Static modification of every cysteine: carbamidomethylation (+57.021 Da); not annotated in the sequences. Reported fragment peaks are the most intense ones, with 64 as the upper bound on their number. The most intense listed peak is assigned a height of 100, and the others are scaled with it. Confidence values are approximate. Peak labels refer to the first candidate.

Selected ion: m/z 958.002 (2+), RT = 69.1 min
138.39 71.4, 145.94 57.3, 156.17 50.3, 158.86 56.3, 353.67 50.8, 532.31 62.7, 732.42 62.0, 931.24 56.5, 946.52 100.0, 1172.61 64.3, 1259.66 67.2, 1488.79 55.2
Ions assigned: 532.31 y5+, 732.42 y7+ +SI, 946.52 y9+ +DV, 1488.79 y14+
Assignment: LSPETQEAIDVSISNIAK (0.60); or something unlisted (0.40)
Precursor neutral mass: 1913.989 Da

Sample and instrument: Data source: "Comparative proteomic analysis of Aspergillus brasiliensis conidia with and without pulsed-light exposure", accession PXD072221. In terms of species, the sample is from Aspergillus brasiliensis CBS 101740. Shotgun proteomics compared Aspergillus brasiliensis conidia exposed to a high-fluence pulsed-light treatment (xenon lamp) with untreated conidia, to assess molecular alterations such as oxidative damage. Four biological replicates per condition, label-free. Experimental condition: strain: CBS 101740; material: conidia; treatment: pulsed light; dose: 1.24 J/cm2. Proteolysis: trypsin. Analysis was carried out on Q Exactive HF.